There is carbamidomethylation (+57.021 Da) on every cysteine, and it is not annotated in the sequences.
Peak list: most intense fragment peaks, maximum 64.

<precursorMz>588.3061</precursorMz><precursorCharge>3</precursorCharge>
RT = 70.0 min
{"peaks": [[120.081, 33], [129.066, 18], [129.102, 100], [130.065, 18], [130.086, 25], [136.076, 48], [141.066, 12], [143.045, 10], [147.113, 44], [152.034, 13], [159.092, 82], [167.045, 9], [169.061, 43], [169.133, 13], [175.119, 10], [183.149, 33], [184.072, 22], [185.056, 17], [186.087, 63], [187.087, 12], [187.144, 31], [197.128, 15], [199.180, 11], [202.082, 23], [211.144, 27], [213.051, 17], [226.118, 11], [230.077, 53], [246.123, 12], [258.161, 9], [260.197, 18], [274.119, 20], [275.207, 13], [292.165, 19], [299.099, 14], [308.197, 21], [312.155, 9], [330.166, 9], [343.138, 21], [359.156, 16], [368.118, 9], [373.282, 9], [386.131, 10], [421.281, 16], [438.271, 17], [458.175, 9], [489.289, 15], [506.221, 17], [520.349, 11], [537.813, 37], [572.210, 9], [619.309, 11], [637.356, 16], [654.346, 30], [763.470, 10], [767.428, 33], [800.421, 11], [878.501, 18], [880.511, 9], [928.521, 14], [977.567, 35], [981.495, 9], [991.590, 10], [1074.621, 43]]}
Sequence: NDSSWVPPIISEYKK 99%
Molecular formula: C81H123N19O25
Calculated monoisotopic mass: 1761.8938 Da
Explained intensity: 52%
Bonds covered: 9 of 14
Protein match: N-acetyltransferase domain-containing protein (TDE_1481, Q73MM7)
Residues: 28-42
Organism: Treponema denticola
Observed mass: 1761.896 Da
Stretches of unproven order: N1-D2, S3-V6, S11-E12
Fragment ions: 129.102 (y1-H2O); 159.092 (immonium W); 230.077 (b2); 136.076 (immonium Y); 147.113 (y1); 1074.621 (y9); 537.813 (y9^2); 977.567 (y8); 767.428 (y6); 654.346 (y5); 130.086 (y1-NH3); 202.082 (a2); 308.197 (PPI internal); 213.051 (b2-NH3); 438.271 (y3); 421.281 (PPII internal); 637.356 (PPIISE internal); 489.289 (y8^2); 299.099 (b3-H2O); 275.207 (y2); 386.131 (b4-H2O); 312.155 (ISE-H2O internal); 572.210 (b5-H2O); 880.511 (y7); 330.166 (ISE internal)
Another precursor seems to contribute: GQIDTAAFILK, 2+, precursor 588.84. Ions: 186.087 (b2); 260.197 (y2); 373.282 (y3); 520.349 (y4); 763.470 (y7); 878.501 (y8)

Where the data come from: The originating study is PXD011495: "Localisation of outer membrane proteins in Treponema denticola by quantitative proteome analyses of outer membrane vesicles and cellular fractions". The origin of the sample is Treponema denticola ATCC 35405. Conditions of this sample: strain: ATCC 35405. Proteins were subjected to digestion with trypsin. Instrument used: Q Exactive.